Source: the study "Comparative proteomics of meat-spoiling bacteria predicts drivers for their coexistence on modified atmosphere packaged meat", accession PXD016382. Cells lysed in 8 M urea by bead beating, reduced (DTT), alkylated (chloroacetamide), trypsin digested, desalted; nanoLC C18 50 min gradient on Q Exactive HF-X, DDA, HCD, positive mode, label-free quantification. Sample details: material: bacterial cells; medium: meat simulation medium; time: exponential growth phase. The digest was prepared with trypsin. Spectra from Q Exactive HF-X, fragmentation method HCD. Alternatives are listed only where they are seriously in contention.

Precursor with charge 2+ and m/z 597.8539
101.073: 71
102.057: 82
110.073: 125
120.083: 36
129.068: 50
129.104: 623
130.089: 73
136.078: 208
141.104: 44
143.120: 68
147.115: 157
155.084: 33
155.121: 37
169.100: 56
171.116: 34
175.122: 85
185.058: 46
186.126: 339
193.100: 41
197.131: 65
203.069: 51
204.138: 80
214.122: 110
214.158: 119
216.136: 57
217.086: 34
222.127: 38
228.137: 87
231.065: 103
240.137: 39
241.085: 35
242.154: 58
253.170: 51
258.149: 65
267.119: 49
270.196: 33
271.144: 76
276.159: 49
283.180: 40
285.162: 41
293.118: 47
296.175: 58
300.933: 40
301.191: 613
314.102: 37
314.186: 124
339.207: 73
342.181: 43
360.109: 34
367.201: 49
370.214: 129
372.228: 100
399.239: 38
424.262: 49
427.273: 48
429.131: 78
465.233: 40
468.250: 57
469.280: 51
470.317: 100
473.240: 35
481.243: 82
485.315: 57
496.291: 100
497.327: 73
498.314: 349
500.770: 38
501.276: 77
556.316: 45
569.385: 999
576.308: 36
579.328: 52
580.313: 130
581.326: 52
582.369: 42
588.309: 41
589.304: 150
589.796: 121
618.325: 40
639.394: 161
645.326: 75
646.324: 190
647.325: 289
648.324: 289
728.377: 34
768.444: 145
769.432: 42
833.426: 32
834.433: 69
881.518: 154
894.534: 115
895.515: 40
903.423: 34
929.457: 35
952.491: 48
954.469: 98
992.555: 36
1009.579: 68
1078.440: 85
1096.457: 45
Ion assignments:
  101.073 Q immonium
  102.057 E immonium
  129.104 y1-H2O
  130.089 y1-NH3
  147.115 y1
  169.100 b2-NH3
  186.126 b2
  204.138 y2
  283.180 y3-H2O
  296.175 b3-H2O
  301.191 y3
  314.186 b3
  339.207 internal-GPLA
  372.228 y4
  427.273 b4
  485.315 y5
  496.291 b10++
  556.316 b5
  582.369 y6
  639.394 y7
  768.444 y8
  881.518 y9
  992.555 y10-NH3
  1009.579 y10
Ranked matches:
#1 GKQIEGPLAPGK 99%
Cleavages seen: 10 of 11
Species: Brochothrix thermosphacta
Measured neutral mass: 1193.693 Da